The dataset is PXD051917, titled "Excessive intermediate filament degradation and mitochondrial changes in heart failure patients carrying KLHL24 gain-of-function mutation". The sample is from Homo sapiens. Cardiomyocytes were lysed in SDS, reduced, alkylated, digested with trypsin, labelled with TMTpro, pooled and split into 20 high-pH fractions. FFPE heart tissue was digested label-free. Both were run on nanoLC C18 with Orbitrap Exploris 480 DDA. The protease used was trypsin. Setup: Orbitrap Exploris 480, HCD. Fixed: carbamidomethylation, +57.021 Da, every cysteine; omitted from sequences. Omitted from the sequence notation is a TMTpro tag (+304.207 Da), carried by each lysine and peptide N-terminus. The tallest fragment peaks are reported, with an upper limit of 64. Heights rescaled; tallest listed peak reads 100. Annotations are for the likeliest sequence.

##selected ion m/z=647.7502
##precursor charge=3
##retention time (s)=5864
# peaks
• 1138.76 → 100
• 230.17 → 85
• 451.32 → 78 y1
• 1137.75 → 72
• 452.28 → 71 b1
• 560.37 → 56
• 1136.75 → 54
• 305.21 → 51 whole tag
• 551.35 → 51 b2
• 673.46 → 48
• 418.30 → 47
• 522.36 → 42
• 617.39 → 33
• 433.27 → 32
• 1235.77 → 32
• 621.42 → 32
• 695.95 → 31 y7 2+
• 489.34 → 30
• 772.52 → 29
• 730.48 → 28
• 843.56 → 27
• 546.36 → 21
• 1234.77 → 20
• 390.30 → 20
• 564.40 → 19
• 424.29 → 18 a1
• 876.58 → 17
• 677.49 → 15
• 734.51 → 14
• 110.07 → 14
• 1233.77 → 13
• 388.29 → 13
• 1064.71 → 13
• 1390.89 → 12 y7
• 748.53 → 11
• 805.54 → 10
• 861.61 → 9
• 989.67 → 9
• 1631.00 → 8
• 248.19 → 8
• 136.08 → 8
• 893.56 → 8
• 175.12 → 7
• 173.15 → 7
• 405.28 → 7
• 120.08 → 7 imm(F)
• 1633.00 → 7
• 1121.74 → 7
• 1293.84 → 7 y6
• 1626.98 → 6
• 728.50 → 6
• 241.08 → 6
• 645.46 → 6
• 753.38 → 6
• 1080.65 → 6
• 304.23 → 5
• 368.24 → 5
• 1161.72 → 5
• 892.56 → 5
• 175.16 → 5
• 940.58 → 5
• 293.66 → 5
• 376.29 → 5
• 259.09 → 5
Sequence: FVPPALEKK
Match confidence: firm
Mods: only the fixed ones
Elemental formula: C74[13C]21H156N14[15N]6O21
Error: +0.4 ppm
Cleavages seen: 4 of 8
From protein: NAD(P)H-hydrate epimerase (NAXE, Q8NCW5)
Species: Homo sapiens
Neutral mass: 1940.229 Da
Stretches of unproven order: P4-K8